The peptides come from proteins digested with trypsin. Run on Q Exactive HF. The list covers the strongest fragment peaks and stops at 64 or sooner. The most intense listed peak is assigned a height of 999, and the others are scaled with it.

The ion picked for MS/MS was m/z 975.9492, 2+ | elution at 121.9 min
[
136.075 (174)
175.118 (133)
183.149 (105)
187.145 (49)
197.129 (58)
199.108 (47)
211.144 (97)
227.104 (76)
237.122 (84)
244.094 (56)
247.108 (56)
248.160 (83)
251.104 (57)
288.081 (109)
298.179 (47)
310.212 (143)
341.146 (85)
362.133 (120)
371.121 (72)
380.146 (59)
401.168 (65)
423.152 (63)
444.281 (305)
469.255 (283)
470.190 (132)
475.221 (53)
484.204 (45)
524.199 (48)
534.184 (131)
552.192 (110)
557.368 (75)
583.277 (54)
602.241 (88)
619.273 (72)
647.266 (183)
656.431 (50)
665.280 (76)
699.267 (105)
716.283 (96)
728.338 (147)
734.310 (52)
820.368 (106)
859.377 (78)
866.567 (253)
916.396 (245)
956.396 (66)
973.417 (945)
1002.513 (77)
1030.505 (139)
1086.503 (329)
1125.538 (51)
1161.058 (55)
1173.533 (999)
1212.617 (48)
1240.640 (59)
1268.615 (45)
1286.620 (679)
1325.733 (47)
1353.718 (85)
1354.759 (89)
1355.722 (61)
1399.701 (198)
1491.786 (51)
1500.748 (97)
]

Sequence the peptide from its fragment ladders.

Precursor (2+) at m/z 975.9492: neutral mass 1949.884 Da.

y series (read from the C-terminus; start 19.018, water plus a proton):
y1 175.118: +156.100 = R
y3 469.255: +294.137 = maybe F + F
y 728.338: +259.083 = a gap that could be C(+57.02) + V, or M + Q
y 859.377: +131.039 = M
y 916.396: +57.019 = G
y 973.417: +57.021 = G
y 1086.503: +113.086 = L/I
y 1173.533: +87.030 = S
y 1286.620: +113.087 = L/I
y 1399.701: +113.081 = L/I
y 1500.748: +101.047 = T
From the final y ion to the whole peptide (MH+): 450.14 = a gap that this step does not resolve

b series from the N-terminal end, starting value H+ (1.007):
b 288.081: +287.074 = a gap that this step does not resolve
b 552.192: +264.111 = a gap that could be T + Y
b 665.280: +113.088 = L/I

Given the precursor mass, the b ion at 288.081 and the y ion at 1500.748 break bonds that are 163.07 apart: Y

So far the sequence reads [287.074]YTLLSLGGM[259.083][294.137]R, with masses in place of the unread parts. Mass does not tell L from I, so L stands for either.

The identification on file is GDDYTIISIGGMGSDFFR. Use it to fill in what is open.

Gap 287.074 -> GDD (287.075)
Gap 259.083 -> GSD (259.080)
Gap 294.137 -> FF (294.137)
Calculated mass 1949.883 Da; observed 1949.884 Da.

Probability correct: 99%
Labelled peaks: 136.075 immonium Y, 175.118 y1, 288.081 b3, 362.133 int(DYT-H2O), 380.146 int(DYT), 469.255 y3, 524.199 a5, 534.184 b5-H2O, 552.192 b5, 647.266 b6-H2O, 665.280 b6, 728.338 y6, 859.377 y7, 916.396 y8, 956.396 y9-NH3, 973.417 y9, 1086.503 y10, 1173.533 y11, 1268.615 y12-H2O, 1286.620 y12, 1399.701 y13, 1500.748 y14